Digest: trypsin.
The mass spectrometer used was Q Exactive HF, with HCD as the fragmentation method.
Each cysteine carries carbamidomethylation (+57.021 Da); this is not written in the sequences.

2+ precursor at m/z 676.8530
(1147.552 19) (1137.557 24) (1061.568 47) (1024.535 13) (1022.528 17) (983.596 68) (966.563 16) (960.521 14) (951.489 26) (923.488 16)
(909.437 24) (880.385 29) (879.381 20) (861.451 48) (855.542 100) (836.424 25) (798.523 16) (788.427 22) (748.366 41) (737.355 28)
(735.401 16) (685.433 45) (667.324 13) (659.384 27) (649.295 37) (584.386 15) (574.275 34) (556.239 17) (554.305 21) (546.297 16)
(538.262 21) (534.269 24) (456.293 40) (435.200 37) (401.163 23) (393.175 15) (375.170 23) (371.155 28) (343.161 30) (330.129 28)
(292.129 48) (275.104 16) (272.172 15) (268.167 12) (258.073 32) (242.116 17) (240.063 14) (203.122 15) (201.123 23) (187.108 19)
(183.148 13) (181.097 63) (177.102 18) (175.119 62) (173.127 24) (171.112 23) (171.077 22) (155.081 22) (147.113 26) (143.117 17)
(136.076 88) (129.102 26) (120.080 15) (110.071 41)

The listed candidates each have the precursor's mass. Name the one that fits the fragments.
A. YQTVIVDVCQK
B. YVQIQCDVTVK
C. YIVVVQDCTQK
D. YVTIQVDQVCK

A, peptide YQTVIVDVCQK.

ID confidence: good
Peaks accounted for: 136.076 -> imm. Y | 861.451 -> y7 | 292.129 -> b2 | 1061.568 -> y9 | 748.366 -> y6 | 435.200 -> y3 | 649.295 -> y5 | 129.102 -> y1-H2O | 147.113 -> y1 | 534.269 -> y4 | 375.170 -> b3-H2O | 275.104 -> b2-NH3 | 393.175 -> b3 | 960.521 -> y8